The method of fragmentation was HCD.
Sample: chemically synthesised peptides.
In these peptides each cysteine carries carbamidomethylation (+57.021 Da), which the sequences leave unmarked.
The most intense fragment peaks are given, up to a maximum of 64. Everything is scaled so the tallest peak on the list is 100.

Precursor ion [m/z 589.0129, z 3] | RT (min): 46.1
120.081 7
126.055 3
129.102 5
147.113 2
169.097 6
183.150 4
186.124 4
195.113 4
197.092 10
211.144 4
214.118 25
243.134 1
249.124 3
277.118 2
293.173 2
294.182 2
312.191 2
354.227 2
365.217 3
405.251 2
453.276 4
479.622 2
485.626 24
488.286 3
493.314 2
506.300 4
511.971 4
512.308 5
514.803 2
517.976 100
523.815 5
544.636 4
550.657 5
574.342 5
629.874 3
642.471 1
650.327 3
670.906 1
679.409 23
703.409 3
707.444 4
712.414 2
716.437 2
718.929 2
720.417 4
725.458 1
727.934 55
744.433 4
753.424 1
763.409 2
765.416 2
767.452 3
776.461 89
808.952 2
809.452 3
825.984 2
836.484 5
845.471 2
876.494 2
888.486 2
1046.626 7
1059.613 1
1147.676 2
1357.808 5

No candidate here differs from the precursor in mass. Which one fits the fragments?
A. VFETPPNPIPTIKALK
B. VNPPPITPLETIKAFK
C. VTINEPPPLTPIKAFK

B
The b and y ion matches total 2 for A, 16 for B and 4 for C.

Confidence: high
Explained peaks: imm(F) (120.081), y1-H2O (129.102), y1 (147.113), internal PI-CO (183.150), a2 (186.124), internal PP (195.113), b2-NH3 (197.092), internal PI (211.144), b2 (214.118), internal LE (243.134), y2 (294.182), internal PIT (312.191), y6²⁺ (354.227), y3 (365.217), internal PPPI (405.251), y13³⁺ (485.626), y4 (493.314), internal PPPIT (506.300), y14³⁺ (517.976), y9²⁺ (523.815), y10²⁺ (574.342), y12²⁺ (679.409), y6 (707.444), y13-H2O²⁺ (718.929), y13²⁺ (727.934), y14-H2O²⁺ (767.452), y14²⁺ (776.461), y7 (836.484), y9 (1046.626), y10 (1147.676), y12 (1357.808)